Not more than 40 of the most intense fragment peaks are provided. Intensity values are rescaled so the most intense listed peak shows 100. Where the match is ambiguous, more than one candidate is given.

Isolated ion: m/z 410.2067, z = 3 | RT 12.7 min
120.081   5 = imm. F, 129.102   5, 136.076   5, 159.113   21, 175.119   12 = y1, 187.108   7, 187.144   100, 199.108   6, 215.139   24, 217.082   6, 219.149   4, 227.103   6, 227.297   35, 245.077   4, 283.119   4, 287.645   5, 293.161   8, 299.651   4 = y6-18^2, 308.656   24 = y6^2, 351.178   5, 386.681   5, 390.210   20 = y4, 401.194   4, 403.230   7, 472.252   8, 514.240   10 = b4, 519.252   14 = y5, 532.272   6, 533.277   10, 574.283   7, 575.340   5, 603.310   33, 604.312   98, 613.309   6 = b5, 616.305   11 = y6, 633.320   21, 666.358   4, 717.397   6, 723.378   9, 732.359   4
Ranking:
- VNH(ox)FVPEAGSR, weak
Observed mass: 1227.598 Da

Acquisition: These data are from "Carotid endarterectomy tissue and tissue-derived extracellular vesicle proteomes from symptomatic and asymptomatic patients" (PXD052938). Organism: Homo sapiens. Carotid endarterectomy specimens from symptomatic and asymptomatic patients were dissected into the maximally diseased plaque zone and adjacent marginal zones. Extracellular vesicles were isolated from each region and profiled by label-free proteomics alongside a subset of intact tissues. The aim is to see how the plaque vesicle proteome differs by symptom status and tissue region. The digesting enzyme was trypsin. How were the spectra acquired? On Orbitrap Exploris 480, using HCD.